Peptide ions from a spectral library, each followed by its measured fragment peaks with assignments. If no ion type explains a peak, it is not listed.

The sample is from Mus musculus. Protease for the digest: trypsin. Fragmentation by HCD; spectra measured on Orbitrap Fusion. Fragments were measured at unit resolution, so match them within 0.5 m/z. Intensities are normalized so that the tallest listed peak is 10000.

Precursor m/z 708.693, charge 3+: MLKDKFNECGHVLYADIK
120.2   865 imm F
129.1   8155 y1-H2O
147.1   5675 y1
217.2   4816 a2
260.2   10000 y2
375.2   1198 y3
479.9   1172 y8²⁺
546.3   1426 b9-H2O²⁺ or y14³⁺
627.6   2208 y16³⁺
652.4   4666 b11²⁺
702.1   3758 b12²⁺
722.5   2998 y6
755.2   1774 y13²⁺
758.6   2812 b13²⁺
819.0   2229 y14²⁺
821.4   2949 y7
876.8   4215 y15²⁺
933.1   9411 b16²⁺
940.8   3426 y16²⁺
1015.4   738 y9
1148.6   777 b10-H2O
1166.6   750 b10
Conf.: 99%

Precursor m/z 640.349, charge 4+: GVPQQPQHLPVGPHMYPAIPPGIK
129.2   10000 a2 or y1-H2O
136.0   3176 imm Y
147.1   1812 y1
157.0   3402 b2
159.1   3221 y3²⁺
226.1   3210 a3
354.2   3318 a4
365.2   1164 b4-NH3
396.9   2906 y8²⁺
414.3   1902 y4
478.3   1645 y9²⁺
511.4   8230 y5
512.4   2685 y5 iso1
636.1   1924 parent-H2O⁴⁺
787.6   7923 y15²⁺
792.5   6339 y8
801.7   8878 y22³⁺
802.4   2396 b15²⁺
844.1   1634 y16²⁺
912.6   1424 y17²⁺
932.9   1447 b17²⁺
955.5   1340 y9
1025.4   4506 y19²⁺
Conf.: 99%

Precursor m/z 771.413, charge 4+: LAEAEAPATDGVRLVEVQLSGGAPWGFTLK
147.1   1021 y1
157.1   1775 a2
185.1   3286 b2
314.3   2615 b3
361.2   954 y3
385.2   2151 b4
424.9   6128 y7²⁺
460.4   1046 y8²⁺
514.2   1520 b5
565.4   1656 y5
585.3   3257 b6
586.4   1271 b6 iso1
698.0   1511 b14²⁺
812.1   6074 b16²⁺
848.5   10000 y7
849.5   5747 y7 iso1
861.8   2158 b17²⁺
925.7   2355 b18²⁺
976.6   2471 y9
977.6   1705 y9 iso1
1033.6   4946 y10
1034.6   3376 y10 iso1
1120.6   6230 y11
1121.6   3674 y11 iso1
1233.6   1813 y12
1234.7   1418 y12 iso1
1250.7   1083 b25-H2O²⁺
Conf.: 99%